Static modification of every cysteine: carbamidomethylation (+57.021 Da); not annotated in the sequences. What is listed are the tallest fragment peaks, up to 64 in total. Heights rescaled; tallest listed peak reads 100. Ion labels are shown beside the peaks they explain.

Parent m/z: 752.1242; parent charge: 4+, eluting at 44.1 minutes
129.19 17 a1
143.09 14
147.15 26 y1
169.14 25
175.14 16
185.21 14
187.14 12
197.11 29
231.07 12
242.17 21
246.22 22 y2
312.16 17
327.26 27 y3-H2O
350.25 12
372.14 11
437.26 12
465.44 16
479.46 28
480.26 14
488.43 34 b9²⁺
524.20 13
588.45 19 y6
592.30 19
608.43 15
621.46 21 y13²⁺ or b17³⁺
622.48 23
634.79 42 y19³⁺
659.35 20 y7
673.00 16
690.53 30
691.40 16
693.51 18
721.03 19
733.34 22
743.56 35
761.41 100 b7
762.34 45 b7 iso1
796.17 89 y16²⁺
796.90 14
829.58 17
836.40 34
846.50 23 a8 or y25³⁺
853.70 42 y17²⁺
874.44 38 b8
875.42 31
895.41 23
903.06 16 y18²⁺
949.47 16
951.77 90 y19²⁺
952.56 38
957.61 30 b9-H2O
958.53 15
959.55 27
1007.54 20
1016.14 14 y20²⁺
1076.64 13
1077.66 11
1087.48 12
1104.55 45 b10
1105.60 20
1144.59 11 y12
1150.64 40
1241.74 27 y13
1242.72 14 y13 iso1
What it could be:
  RPESYGALTEPVDPDHPYGAGHAATAVVK (very high)
Modifications: none; Chemical formula: C133H201N37O43; Mass error: -0.1 ppm; Bond coverage: 13 of 28; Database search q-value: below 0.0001; Observed mass: 3004.468 Da

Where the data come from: Source organism: Mycolicibacterium smegmatis. The sample: material: whole cells; medium: Middlebrook 7H9; time: mid-exponential phase (OD600 0.8); genotype: wild type. Peptides were generated by digestion with trypsin. What were the spectra measured on? Orbitrap Fusion. Fragments were measured at unit resolution, so match them within 0.5 m/z.